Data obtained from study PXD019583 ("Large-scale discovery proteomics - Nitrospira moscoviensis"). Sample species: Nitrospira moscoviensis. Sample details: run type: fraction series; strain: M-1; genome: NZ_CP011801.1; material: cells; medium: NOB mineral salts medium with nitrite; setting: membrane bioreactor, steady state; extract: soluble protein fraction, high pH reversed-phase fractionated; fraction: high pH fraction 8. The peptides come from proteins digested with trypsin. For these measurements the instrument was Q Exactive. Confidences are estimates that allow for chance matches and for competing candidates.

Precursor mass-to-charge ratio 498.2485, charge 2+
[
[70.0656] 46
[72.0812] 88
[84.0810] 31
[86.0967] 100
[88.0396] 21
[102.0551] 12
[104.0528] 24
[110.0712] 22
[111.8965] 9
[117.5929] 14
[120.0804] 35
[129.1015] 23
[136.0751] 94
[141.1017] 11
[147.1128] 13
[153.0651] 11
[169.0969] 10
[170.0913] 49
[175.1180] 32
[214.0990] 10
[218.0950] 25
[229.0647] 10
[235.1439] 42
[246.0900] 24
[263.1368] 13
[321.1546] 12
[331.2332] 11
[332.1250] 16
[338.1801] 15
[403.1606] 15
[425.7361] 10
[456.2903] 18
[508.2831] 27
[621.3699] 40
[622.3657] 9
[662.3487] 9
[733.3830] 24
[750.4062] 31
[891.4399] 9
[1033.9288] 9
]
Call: NMELAVYR [99%]
Formula: C43H70N12O13S
Calculated mass: 994.4906 Da
Share of listed intensity explained: 60%
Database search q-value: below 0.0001
Protein: Outer membrane protein (NITMOv2_2533, A0A0K2GDC3)
Residues: 253-260
Species: Nitrospira moscoviensis
Order not shown by the fragments: N1-M2, A5-V6
Marked peaks: 72.0812 imm V; 86.0967 imm L/I; 102.0551 imm E; 104.0528 imm M; 136.0751 imm Y; 175.1180 y1; 218.0950 a2; 229.0647 b2-NH3; 235.1439 int. VY-CO; 246.0900 b2; 263.1368 int. VY; 321.1546 y2-NH3; 338.1801 y2; 508.2831 y4; 621.3699 y5; 733.3830 y6-NH3; 750.4062 y6